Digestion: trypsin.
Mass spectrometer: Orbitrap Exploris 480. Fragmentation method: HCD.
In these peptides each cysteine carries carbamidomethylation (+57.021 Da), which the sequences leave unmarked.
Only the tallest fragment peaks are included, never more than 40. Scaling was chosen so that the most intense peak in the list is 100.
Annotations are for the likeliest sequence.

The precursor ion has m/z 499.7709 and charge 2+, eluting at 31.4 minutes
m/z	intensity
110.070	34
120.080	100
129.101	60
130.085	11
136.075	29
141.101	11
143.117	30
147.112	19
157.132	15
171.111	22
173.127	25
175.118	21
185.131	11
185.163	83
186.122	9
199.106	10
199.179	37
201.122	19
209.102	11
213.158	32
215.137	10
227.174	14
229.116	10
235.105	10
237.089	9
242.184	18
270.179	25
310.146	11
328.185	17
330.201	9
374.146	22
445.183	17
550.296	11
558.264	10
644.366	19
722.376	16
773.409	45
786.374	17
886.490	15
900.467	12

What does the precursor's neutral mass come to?
Mass (neutral) 997.527 Da, computed as (m/z − 1.00728) × 2.

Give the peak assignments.
y2 +M[+15.9949]A 237.089
y3 +H 374.146
y4 +A 445.183
y5 +I 558.264
y7 +DL 786.374
b2 +VL 213.158
b3 +D 328.185
y3-CH4SO 310.146
y7-CH4SO 722.376
a2 185.163
H immonium 110.070

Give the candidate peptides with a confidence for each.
{"VLDLIAHM[+15.9949]A": "secure"}